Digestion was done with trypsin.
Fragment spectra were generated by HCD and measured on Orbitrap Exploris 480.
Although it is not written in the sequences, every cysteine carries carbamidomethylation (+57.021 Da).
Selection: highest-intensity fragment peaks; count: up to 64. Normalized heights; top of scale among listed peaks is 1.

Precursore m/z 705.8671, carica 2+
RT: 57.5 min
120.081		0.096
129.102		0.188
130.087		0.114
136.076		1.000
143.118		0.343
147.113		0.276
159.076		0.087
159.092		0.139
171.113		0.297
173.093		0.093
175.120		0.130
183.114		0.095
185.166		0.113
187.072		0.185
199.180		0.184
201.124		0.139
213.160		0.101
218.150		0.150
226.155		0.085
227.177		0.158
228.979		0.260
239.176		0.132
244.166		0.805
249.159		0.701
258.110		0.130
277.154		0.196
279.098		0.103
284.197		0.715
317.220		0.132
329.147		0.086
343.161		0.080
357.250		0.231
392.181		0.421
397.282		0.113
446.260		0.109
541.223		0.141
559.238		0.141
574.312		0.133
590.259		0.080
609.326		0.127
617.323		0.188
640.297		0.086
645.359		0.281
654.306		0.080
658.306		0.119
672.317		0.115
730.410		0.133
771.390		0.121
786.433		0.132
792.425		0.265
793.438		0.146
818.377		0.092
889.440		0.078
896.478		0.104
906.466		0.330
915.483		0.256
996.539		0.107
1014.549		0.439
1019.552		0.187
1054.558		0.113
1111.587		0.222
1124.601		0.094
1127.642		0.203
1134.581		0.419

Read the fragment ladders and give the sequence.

The precursor ion (m/z 705.8671, charge 2+) has a neutral mass of 1409.720 Da.

y series from the C-terminal end, starting value H2O + H+ (19.018):
y1 147.113: +128.095 = K
y2 218.150: +71.037 = A
y3 317.220: +99.070 = V
y4 446.260: +129.040 = E
y5 574.312: +128.052 = Q
y6 645.359: +71.047 = A
y7 792.425: +147.066 = F
y8 906.466: +114.041 = N
y9 1019.552: +113.086 = L/I
y10 1134.581: +115.029 = D
The last y ion falls 276.15 short of MH+, which corresponds to a gap consistent with L/I + Y

b series, read from the N-terminus, beginning at a proton (1.007):
b2 277.154: +276.147 = a gap consistent with L/I + Y
b3 392.181: +115.027 = D

Together the steps give {276.147}DLNFAQEVAK, with each open stretch written as its mass. L = Leu or Ile.

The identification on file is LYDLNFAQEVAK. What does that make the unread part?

The gap of 276.147 is LY, calculated 276.147.
Whole peptide: calculated 1409.719 Da, measured 1409.720.

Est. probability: 99%
Matched peaks: 120.081 imm F | 129.102 y1-H2O | 130.087 y1-NH3 | 136.076 imm Y | 147.113 y1 | 201.124 y2-NH3 | 218.150 y2 | 249.159 a2 | 277.154 b2 | 317.220 y3 | 329.147 int AQE | 343.161 int DLN | 392.181 b3 | 446.260 y4 | 574.312 y5 | 645.359 y6 | 792.425 y7 | 889.440 y8-NH3 | 906.466 y8 | 1019.552 y9 | 1134.581 y10